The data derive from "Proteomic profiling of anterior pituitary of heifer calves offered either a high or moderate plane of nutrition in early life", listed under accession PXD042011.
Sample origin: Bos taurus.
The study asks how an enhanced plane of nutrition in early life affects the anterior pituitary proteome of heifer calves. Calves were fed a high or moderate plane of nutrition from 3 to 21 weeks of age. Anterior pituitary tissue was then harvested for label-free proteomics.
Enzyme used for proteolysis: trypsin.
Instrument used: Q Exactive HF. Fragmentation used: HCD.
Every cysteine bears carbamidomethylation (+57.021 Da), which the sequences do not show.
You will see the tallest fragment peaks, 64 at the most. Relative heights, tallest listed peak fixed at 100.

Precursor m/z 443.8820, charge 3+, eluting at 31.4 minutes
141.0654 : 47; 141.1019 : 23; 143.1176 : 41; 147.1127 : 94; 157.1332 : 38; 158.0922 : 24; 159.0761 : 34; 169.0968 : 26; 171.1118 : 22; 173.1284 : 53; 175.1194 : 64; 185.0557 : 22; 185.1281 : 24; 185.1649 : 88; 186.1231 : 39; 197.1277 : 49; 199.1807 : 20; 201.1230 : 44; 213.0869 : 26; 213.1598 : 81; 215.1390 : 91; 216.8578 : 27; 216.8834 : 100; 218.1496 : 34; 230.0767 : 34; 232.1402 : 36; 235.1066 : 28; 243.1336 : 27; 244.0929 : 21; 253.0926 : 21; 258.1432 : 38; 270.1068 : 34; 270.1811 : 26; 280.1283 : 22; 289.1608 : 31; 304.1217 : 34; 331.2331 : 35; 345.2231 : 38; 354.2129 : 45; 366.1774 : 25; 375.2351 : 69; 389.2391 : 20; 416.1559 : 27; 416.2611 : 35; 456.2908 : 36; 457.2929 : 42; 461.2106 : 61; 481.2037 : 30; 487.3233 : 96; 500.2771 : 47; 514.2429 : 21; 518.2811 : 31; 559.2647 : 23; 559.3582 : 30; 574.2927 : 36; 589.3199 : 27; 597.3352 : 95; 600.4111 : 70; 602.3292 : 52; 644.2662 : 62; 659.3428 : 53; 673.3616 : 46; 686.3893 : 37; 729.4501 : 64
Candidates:
#1 YDHLDPAEIEK	90%
Modified residues: none
Calculated mass: 1328.6248 Da
Error: -0.5 ppm
Intensity explained: 11%
Cleavages seen: 6 of 10
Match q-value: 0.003
Annotated peaks:
  147.11 y1
  644.27 b5
  258.14 y2-18
  518.28 y4
  589.32 y5
  416.16 b3
  389.24 y3